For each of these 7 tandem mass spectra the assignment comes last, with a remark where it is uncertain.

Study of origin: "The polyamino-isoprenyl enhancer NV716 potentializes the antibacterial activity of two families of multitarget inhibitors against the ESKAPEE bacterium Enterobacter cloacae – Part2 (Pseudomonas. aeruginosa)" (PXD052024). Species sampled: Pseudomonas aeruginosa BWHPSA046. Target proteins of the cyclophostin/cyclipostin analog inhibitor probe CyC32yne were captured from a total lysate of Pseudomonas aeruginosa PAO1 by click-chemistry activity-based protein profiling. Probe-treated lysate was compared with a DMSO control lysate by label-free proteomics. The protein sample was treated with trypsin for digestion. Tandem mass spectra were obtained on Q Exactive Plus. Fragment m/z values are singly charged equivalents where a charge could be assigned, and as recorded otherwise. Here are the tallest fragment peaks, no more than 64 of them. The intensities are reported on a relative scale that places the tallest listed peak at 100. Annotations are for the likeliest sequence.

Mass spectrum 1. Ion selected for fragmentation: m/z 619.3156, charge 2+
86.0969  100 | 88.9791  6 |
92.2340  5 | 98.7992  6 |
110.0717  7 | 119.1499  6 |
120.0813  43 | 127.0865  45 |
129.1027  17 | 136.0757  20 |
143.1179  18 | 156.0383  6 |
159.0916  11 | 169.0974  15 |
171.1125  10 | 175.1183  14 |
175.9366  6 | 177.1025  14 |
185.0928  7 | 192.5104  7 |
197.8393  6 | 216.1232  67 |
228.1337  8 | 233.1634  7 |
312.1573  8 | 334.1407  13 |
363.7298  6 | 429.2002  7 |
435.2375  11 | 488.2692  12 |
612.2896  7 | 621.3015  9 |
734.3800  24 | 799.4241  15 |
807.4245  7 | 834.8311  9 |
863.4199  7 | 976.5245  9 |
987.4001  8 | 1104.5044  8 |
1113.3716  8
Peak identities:
86.0969: L/I immonium
120.0813: F immonium
734.3800: y6+
143.1179: a2+
799.4241: y7-CH4SO+
175.1183: y1+
334.1407: internal GFE
435.2375: y3+
171.1125: b2+
621.3015: y5+
228.1337: b3+
863.4199: y7+
429.2002: internal ELAD
Likeliest peptide: GLGFELADLM(+15.99)R (very strong)

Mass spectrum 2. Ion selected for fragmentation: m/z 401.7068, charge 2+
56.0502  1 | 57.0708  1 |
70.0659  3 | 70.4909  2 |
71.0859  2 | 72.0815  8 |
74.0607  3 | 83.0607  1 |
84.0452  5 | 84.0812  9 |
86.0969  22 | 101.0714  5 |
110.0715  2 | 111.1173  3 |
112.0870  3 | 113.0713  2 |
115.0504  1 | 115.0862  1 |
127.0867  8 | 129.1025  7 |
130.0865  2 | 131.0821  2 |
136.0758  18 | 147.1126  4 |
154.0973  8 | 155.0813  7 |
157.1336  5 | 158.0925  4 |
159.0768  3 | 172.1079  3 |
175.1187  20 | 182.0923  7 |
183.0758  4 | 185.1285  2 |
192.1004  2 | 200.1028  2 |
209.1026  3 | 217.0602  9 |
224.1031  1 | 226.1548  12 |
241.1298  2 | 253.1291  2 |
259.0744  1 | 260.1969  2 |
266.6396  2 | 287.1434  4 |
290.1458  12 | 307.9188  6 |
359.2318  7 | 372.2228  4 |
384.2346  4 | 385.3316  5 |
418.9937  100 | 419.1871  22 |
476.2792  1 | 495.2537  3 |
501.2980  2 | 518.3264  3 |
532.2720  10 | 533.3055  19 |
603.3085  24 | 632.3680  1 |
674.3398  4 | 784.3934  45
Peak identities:
603.3085: y5+
86.0969: L/I immonium
419.1871: y3+
175.1187: y1+
290.1458: y2+
532.2720: y4+
182.0923: b2-H2O+
101.0714: a1+
84.0452: E-H2O immonium
158.0925: y1-NH3+
674.3398: y6+
183.0758: b2-NH3+
172.1079: a2+
495.2537: b5-H2O+
112.0870: R-NH3 immonium
266.6396: y4++
253.1291: b3-H2O+
200.1028: b2+
Likeliest peptide: QAALEDR (very strong)

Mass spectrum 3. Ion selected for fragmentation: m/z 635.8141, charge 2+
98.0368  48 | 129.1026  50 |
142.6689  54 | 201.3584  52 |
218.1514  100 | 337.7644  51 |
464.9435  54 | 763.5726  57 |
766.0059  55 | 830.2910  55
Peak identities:
218.1514: y2+
129.1026: y1-H2O+
Likeliest peptide: KDGNLHC(+57.02)LDAK (weak)

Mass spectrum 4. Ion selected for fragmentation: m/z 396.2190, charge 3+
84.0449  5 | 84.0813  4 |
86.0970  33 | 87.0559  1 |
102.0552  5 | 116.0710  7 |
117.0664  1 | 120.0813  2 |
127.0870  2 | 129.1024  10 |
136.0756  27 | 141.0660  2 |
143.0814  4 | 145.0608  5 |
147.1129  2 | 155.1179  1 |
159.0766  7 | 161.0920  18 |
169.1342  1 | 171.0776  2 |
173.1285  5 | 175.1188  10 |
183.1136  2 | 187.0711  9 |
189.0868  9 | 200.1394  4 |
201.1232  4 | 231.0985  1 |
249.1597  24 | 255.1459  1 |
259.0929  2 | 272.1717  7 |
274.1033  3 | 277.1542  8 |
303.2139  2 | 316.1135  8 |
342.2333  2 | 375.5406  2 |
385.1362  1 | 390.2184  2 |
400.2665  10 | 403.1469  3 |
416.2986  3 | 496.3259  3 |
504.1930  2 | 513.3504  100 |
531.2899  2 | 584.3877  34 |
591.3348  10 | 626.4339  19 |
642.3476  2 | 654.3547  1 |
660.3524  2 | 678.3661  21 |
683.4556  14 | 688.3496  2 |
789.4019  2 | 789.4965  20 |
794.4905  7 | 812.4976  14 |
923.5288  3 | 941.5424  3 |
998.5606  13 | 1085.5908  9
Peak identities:
513.3504: y4+
584.3877: y5+
86.0970: L/I immonium
161.0920: a2+
683.4556: y6+
812.4976: y7+
998.5606: y9+
175.1188: y1+
187.0711: internal GE
1085.5908: y10+
189.0868: b2+
316.1135: internal GEE
794.4905: y7-H2O+
159.0766: internal GE-CO
145.0608: internal SG
102.0552: E immonium
84.0449: E-H2O immonium
200.1394: y3-NH3++
84.0813: K-NH3 immonium
274.1033: internal SGE
941.5424: y8+
923.5288: y8-H2O+
416.2986: y3+
403.1469: internal SGEE
496.3259: y4-NH3+
303.2139: y2+
171.0776: b2-H2O+
259.0929: internal EE
504.1930: b5+
342.2333: y6++
390.2184: precursor-H2O+++
117.0664: internal SG-CO
231.0985: internal EE-CO
Likeliest peptide: TSGEEVAPLKR (very strong)

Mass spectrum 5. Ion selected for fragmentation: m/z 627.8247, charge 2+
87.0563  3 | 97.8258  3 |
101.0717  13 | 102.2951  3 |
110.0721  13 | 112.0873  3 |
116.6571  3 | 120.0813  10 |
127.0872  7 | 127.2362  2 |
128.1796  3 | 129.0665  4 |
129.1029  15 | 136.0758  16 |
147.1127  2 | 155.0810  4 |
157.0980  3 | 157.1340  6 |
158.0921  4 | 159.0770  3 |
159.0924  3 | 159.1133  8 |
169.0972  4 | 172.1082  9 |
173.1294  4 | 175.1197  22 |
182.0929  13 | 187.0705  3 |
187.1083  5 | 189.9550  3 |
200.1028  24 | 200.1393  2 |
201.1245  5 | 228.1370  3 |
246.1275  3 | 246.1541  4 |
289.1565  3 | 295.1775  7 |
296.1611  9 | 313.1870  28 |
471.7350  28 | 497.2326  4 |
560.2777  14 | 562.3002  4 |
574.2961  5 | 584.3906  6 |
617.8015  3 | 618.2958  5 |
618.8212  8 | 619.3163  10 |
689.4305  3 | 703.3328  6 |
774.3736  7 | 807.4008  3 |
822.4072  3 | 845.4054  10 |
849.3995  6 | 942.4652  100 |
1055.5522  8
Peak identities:
942.4652: y9+
313.1870: b3+
471.7350: y9++
200.1028: b2+
175.1197: y1+
129.1029: internal VG-CO
182.0929: b2-H2O+
101.0717: a1+
619.3163: precursor-NH3++
845.4054: y8+
172.1082: a2+
296.1611: b3-NH3+
1055.5522: y10+
618.8212: precursor-H2O++
295.1775: b3-H2O+
774.3736: y7+
703.3328: y6+
574.2961: y5+
497.2326: internal PAAEQ
169.0972: internal PA
158.0921: y1-NH3+
112.0873: R-NH3 immonium
157.0980: internal VG
Likeliest peptide: QALPAAEQVGDR (very strong)

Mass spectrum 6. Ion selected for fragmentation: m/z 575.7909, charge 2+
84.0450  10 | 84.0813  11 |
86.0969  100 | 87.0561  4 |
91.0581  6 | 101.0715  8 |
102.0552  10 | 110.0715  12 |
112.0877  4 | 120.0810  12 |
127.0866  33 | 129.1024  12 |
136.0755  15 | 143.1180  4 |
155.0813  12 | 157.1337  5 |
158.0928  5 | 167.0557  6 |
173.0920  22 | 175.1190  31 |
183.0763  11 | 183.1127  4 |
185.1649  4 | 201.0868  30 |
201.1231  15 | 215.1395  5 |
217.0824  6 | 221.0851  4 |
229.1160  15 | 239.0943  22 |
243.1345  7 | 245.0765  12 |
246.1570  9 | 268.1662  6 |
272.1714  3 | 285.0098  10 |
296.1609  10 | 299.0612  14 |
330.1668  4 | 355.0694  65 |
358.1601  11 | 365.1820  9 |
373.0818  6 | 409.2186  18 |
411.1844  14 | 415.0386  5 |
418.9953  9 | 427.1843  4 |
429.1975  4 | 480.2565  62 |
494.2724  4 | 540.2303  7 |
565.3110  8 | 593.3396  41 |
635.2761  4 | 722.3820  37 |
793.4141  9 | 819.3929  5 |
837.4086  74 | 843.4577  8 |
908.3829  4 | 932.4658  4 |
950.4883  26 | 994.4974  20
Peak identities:
86.0969: L/I immonium
837.4086: y7+
480.2565: y4+
593.3396: y5+
722.3820: y6+
175.1190: y1+
201.0868: b2+
950.4883: y8+
173.0920: a2+
409.2186: y3+
229.1160: internal LD
136.0755: Y immonium
201.1231: internal LD-CO
411.1844: b4-H2O+
245.0765: internal DE
358.1601: internal LDE
183.0763: b2-H2O+
296.1609: b3-H2O+
102.0552: a1+
84.0450: E-H2O immonium
246.1570: y2+
243.1345: internal EI
540.2303: b5-H2O+
217.0824: internal DE-CO
819.3929: y7-H2O+
158.0928: y1-NH3+
215.1395: internal EI-CO
429.1975: b4+
112.0877: R-NH3 immonium
Likeliest peptide: EALDEIAYAR (very strong)

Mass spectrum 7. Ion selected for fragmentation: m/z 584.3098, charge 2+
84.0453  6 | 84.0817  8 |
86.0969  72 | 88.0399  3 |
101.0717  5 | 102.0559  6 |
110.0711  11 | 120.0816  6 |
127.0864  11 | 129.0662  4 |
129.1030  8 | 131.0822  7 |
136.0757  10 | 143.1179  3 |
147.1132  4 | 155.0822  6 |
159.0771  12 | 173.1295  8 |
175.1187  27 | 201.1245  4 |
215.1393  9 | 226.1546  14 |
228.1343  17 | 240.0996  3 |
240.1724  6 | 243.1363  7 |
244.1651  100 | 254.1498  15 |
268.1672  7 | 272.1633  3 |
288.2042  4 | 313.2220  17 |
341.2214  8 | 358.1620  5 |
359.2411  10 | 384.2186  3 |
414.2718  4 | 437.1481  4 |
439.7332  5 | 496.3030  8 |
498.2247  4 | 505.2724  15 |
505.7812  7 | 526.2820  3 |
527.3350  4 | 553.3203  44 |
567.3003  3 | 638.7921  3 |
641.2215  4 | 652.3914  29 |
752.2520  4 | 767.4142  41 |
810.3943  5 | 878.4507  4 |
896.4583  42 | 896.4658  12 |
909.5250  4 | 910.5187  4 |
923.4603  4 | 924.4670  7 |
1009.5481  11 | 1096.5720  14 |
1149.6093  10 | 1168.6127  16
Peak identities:
244.1651: a3+
86.0969: L/I immonium
553.3203: y5+
896.4583: y8+
767.4142: y7+
652.3914: y6+
175.1187: y1+
505.2724: y9++
254.1498: b3-H2O+
1096.5720: y10+
159.0771: b2+
1009.5481: y9+
110.0711: H immonium
359.2411: y3+
215.1393: internal LE-CO
496.3030: y4+
173.1295: internal SL-CO
243.1363: internal LE
131.0822: a2+
102.0559: E immonium
84.0453: E-H2O immonium
358.1620: internal LED
439.7332: y8-H2O++
288.2042: y2+
201.1245: internal SL
498.2247: b5-H2O+
878.4507: y8-H2O+
272.1633: b3+
384.2186: y7++
88.0399: D immonium
Likeliest peptide: ASLEDVGHALR (very strong)